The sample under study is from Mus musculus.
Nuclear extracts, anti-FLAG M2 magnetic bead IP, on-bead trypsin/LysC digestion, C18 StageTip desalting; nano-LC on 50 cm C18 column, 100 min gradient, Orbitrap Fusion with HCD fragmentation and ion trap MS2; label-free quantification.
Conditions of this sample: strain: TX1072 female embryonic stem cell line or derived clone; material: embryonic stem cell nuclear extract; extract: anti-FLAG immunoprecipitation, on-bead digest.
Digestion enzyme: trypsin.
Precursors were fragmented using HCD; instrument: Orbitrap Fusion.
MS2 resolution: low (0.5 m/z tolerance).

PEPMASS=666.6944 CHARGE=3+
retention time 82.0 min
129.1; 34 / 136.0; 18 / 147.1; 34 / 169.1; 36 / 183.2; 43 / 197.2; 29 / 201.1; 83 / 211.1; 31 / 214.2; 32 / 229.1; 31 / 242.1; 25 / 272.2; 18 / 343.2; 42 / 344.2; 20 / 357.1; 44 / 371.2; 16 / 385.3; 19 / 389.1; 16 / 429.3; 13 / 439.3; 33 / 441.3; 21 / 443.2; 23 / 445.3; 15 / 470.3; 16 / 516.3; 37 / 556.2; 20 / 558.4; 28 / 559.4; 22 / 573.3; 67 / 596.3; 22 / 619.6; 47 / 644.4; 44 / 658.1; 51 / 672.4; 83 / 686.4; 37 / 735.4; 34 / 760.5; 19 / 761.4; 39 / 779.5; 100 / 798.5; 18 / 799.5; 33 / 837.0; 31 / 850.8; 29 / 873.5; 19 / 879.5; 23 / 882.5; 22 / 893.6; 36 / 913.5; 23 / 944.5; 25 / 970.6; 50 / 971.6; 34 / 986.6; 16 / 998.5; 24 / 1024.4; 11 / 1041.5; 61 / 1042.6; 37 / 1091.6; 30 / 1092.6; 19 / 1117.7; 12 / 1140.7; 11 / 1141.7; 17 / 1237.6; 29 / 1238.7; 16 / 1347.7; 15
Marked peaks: 147.1 y1, 343.2 y3, 558.4 y5, 686.4 y6, 799.5 y7, 913.5 y8, 970.6 y9, 1041.5 y10, 1140.7 y11, 1237.6 y12, 619.6 y12++, 229.1 b2, 357.1 b3, 470.3 b4, 761.4 b7, 129.1 y1-H2O, 211.1 b2-H2O, 596.3 b6-H2O, 201.1 a2, 971.6 y9 iso1, 1042.6 y10 iso1, 1238.7 y12 iso1
Proposed sequence: DLQLSGFPVAGNLQSQPVK
Certainty: 0.99
Modified residues: none | Formula: C89H144N24O28 | Calculated monoisotopic mass: 1997.0582 Da | Precursor mass error: +1.6 ppm | Intensity explained: 39% | Bonds covered: 13 of 18 | Observed mass: 1997.061 Da | Order taken from the database: D1-L2, S5-F7, S15-Q16, P17-V18